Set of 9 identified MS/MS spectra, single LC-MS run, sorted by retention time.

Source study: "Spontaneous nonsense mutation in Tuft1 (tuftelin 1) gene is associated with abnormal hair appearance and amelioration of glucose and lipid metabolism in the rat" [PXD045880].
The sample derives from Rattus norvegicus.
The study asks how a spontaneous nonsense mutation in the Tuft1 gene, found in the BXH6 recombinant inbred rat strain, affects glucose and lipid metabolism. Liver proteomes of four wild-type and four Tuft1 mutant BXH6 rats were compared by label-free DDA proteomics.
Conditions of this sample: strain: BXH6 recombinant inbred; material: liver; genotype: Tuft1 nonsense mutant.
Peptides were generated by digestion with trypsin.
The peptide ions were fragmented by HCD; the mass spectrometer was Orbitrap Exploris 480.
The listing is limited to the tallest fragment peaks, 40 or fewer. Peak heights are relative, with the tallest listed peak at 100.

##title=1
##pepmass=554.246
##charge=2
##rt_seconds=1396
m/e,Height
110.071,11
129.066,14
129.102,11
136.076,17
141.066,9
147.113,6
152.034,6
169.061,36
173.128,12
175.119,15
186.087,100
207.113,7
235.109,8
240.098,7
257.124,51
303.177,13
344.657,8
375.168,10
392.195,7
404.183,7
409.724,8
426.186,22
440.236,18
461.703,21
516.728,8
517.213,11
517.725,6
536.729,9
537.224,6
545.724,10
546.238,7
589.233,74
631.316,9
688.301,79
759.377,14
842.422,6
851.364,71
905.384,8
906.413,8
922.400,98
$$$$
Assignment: GQAYVC[Methylthio]HQR [very strong, 99%]
Backbone bonds with an ion: 7 of 8
Peak labels:
Imm-H: 110.071
Imm-Y: 136.076
b2-NH3: 169.061
y1: 175.119
b2: 186.087
internal AY-CO: 207.113
internal AY: 235.109
b3-NH3: 240.098
b3: 257.124
y2: 303.177
y5^2: 344.657
y6^2: 426.186
y3: 440.236
y7^2: 461.703
y4: 589.233
y5: 688.301
y6: 851.364
y7: 922.400

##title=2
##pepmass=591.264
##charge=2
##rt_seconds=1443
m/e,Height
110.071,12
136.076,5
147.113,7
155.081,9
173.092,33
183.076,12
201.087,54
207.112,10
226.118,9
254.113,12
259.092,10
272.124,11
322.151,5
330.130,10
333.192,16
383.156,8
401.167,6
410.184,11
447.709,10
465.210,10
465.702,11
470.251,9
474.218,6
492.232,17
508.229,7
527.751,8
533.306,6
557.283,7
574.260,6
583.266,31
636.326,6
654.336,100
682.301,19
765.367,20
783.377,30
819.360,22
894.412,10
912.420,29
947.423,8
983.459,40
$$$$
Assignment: AYQHC[Methylthio]VSTAR [strong, 90%]
Backbone bonds with an ion: 4 of 9
Peak labels:
Imm-H: 110.071
Imm-Y: 136.076
a2: 207.112
y7^2: 410.184
y8-H2O^2: 465.210
y8-NH3^2: 465.702
y8^2: 474.218
y5: 533.306
y6: 682.301
y7: 819.360
y8: 947.423

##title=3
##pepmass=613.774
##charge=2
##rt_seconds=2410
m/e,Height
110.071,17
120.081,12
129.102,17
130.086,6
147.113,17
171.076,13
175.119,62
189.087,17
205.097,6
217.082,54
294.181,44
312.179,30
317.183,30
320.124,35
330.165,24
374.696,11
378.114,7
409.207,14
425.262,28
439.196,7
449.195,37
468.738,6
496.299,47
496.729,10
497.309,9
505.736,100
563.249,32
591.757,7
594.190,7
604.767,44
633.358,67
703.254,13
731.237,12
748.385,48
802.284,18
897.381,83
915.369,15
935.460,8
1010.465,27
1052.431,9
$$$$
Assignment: TDLC[Methylthio]DHALHR [very strong, 99%]
Backbone bonds with an ion: 9 of 9
Peak labels:
Imm-H: 110.071
y1: 175.119
a2: 189.087
b2: 217.082
y2: 312.179
y5^2: 317.183
b3: 330.165
y6^2: 374.696
internal DLC[Methylthio]: 378.114
y3: 425.262
y7^2: 449.195
y4: 496.299
y8-H2O^2: 496.729
y8^2: 505.736
y9^2: 563.249
b5: 594.190
parent-H2O^2: 604.767
y5: 633.358
y6: 748.385
b7: 802.284
y7: 897.381
b8: 915.369
y8: 1010.465
b9: 1052.431

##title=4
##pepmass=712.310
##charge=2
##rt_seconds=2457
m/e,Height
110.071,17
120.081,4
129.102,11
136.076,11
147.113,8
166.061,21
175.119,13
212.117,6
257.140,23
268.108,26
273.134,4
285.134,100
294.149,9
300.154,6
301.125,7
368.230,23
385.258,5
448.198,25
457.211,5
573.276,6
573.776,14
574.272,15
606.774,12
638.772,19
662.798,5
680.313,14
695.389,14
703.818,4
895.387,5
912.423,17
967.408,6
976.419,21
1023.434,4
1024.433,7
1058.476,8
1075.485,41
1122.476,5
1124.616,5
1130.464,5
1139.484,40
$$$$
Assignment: FHYGFNSNYM[Oxidation]K [very strong, 99%]
Backbone bonds with an ion: 6 of 10
Peak labels:
Imm-H: 110.071
Imm-F: 120.081
y1-H2O: 129.102
Imm-Y: 136.076
y1: 147.113
a2: 257.140
b2: 285.134
y2: 294.149
b3: 448.198
y3: 457.211
y10-CH4SO^2: 606.774
y10^2: 638.772
parent-CH4SO^2: 680.313
y8-CH4SO: 912.423
b8: 967.408
y8: 976.419
y9-CH4SO: 1075.485
b9: 1130.464
y9: 1139.484

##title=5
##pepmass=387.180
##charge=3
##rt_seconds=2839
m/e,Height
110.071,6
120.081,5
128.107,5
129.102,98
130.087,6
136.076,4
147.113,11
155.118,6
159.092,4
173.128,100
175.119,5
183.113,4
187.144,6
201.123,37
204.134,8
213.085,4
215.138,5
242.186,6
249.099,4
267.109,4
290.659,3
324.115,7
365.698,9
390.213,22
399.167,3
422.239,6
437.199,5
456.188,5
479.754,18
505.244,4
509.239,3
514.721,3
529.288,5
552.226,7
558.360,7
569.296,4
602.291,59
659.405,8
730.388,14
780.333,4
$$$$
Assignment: LEHEVDLC[Methylthio]R [strong, 90%]
Backbone bonds with an ion: 6 of 8
Peak labels:
Imm-H: 110.071
y1: 175.119
a2: 215.138
y2: 324.115
y3: 437.199
b4: 509.239
y8-H2O^2: 514.721
y4: 552.226
y6: 780.333
Probable second peptide in the scan: TVDLKPDWGK, 3+, precursor 386.88. Ions: y1 147.113, b2 201.123, y2 204.134, y3 390.213, y4 505.244, y5 602.291, y6 730.388

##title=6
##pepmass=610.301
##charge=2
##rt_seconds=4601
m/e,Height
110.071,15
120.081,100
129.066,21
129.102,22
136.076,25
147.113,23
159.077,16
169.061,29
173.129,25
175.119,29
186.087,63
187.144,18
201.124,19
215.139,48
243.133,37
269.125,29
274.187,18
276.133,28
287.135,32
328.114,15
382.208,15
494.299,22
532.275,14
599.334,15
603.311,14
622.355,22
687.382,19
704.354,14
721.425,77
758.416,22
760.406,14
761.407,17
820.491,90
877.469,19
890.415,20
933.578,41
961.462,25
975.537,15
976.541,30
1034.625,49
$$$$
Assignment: QC[Methylthio]ALAALNDVR [strong, 90%]
Backbone bonds with an ion: 4 of 10
Peak labels:
y1: 175.119
y2: 274.187
y6: 687.382
y7: 758.416
Probable second peptide in the scan: GQTLVVQFTVK, 2+, precursor 610.36. Ions: y1 147.113, b2 186.087, b3 287.135, y4 494.299, y5 622.355, y6 721.425, y7 820.491, y8 933.578, y9 1034.625

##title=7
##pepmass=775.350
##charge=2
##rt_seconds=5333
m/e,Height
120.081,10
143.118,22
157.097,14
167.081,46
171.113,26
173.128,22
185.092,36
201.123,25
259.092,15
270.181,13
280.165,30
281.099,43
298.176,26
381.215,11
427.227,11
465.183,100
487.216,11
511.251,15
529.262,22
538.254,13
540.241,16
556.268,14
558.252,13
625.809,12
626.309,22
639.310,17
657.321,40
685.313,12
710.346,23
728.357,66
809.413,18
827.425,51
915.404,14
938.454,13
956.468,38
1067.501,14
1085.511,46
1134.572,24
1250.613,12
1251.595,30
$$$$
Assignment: AVTEGAQAVEEPSIC[Methylthio] [very strong, 99%]
Backbone bonds with an ion: 8 of 14
Peak labels:
a2: 143.118
internal PS-CO: 157.097
internal PS-H2O: 167.081
b2: 171.113
internal VT-CO: 173.128
internal PS: 185.092
internal VT: 201.123
internal EE: 259.092
internal PSI-H2O: 280.165
y2: 281.099
internal PSI: 298.176
y4: 465.183
b6-H2O: 511.251
b6: 529.262
b7-H2O: 639.310
b7: 657.321
b8-H2O: 710.346
b8: 728.357
b9-H2O: 809.413
b9: 827.425
b10-H2O: 938.454
b10: 956.468
b11-H2O: 1067.501
b11: 1085.511
b13-H2O: 1251.595

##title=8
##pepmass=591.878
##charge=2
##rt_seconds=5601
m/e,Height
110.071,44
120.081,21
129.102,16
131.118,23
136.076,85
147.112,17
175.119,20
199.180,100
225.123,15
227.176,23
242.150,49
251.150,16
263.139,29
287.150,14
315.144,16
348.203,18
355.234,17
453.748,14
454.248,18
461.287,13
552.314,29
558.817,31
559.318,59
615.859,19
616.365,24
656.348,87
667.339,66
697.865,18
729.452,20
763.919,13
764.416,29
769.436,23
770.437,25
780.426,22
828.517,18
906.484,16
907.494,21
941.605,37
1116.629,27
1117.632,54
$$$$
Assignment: IQLVLEVLQK [very strong, 99%]
Backbone bonds with an ion: 5 of 9
Peak labels:
y1-H2O: 129.102
y1: 147.112
b2-NH3: 225.123
b2: 242.150
b3: 355.234
y5: 616.365
y6: 729.452
y7: 828.517
y8: 941.605

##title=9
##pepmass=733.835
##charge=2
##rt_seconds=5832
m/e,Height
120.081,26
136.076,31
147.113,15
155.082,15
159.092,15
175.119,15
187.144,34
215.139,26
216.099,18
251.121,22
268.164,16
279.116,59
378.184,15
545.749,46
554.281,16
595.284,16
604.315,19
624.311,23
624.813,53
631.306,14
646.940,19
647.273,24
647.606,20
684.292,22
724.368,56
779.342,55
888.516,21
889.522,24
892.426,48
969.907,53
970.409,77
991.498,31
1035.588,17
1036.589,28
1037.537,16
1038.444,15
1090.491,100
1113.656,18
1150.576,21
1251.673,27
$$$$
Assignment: VPTMC[Methylthio]VDWSNIR [strong, 90%]
Backbone bonds with an ion: 3 of 11
Peak labels:
Imm-W: 159.092
y1: 175.119
y11^2: 684.292
y8: 1038.444